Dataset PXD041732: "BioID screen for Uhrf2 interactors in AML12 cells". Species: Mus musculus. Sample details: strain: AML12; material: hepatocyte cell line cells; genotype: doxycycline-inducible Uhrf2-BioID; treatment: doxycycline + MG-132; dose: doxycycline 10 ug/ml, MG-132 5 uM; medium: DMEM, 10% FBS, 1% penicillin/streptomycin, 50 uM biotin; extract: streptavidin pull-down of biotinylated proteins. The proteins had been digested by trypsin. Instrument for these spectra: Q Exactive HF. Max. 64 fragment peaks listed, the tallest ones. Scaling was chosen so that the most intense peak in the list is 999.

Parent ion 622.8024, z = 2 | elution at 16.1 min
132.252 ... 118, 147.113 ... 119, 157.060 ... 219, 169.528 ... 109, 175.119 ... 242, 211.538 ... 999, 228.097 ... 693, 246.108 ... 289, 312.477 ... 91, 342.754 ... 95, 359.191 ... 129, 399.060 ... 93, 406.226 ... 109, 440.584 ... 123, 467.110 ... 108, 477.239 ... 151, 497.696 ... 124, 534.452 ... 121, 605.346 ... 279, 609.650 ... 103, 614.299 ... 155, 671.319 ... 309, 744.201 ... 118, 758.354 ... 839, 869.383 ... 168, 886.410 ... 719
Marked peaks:
175.119 y1
477.239 y4
614.299 y5
671.319 y6
758.354 y7
886.410 y8
246.108 b3
359.191 b4
869.383 y8-NH3
157.060 b2-H2O
228.097 b3-H2O
Call: SSALQSGHSSQR, 99%
Modifications: none
Chemical formula: C48H81N19O20
Matched intensity: 59%
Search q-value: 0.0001
Protein: AF4/FMR2 family member 4 (Aff4, Q9ESC8)
Residues: 124-135
Species: Mus musculus
Precursor neutral mass: 1243.590 Da
Order not fixed by the main ion series: S1-A3, S9-Q11